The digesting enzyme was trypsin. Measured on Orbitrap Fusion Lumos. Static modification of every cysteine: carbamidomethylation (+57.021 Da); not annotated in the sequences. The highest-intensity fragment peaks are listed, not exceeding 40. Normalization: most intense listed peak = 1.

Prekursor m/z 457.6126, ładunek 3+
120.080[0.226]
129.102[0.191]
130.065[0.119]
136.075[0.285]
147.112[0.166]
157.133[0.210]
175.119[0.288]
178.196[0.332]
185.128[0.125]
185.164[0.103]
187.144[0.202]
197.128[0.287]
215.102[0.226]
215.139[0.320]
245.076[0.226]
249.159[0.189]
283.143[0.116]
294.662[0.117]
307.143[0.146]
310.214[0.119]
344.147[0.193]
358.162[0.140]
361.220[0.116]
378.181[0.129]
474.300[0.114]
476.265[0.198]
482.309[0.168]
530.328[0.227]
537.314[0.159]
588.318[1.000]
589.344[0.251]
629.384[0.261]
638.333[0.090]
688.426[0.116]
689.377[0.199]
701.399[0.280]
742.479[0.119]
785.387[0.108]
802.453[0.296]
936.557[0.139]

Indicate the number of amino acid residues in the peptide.
12 residues.

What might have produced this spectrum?
#1 ALLHGHIVELLR (99%)

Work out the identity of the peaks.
{"157.13": "a2", "175.12": "y1", "185.13": "b2", "530.33": "y4", "537.31": "y9^2+", "742.48": "y6", "936.56": "y8"}

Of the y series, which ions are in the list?
y1, y4, y6, y8 and y9.

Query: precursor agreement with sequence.
The theoretical value, m/z 457.6137, yields a relative error of -2.5 ppm.

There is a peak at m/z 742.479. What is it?
The peak at m/z 742.479 is assigned to y6, which represents the last 6 residues (IVELLR), charge 1+.

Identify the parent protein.
Glycerol-3-phosphate acyltransferase 1, mitochondrial (GPAM, Q9HCL2), residues 294 to 305.